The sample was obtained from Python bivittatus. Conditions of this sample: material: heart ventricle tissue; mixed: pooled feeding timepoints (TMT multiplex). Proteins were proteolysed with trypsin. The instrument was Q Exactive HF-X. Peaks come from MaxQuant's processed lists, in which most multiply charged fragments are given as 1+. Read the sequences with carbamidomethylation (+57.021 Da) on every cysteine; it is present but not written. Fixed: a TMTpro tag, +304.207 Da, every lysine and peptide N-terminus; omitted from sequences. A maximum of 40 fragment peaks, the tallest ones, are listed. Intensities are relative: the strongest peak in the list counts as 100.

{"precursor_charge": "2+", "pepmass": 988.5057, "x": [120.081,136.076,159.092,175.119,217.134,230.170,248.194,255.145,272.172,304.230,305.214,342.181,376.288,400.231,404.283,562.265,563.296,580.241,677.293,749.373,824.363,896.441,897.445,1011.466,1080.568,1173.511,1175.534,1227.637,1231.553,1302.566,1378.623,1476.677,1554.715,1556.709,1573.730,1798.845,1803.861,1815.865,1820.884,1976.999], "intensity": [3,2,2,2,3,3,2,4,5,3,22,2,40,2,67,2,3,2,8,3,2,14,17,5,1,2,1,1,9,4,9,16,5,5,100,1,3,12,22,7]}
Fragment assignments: 175.12 y1 +R; 272.17 y2 +P; 400.23 y3 +Q; 563.30 y4 +Y; 749.37 y5 +W; 896.44 y6 +F; 1011.47 y7 +D; 1231.55 y9 +GY; 1378.62 y10 +F; 404.28 b1 +V; 1080.57 b7; 1227.64 b8 +F; 255.15 y2-17; 1554.72 y12-18; 376.29 a1; 342.18 internal PPF; 562.27 internal PPFGY; 580.24 internal PFGYD; 677.29 internal PPFGYD; 120.08 immonium F; 136.08 immonium Y; 159.09 immonium W; 305.21 intact tag
Rank 1: VPPFGYDFWYQPR (prob. 0.99)
PTMs: only the fixed ones | Calculated monoisotopic mass: 1974.9953 Da | Mass error: +0.8 ppm | Explained intensity: 51% | Cleavages seen: 10 of 12 | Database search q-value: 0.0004 | Species: Python bivittatus | Order taken from the database: G5-Y6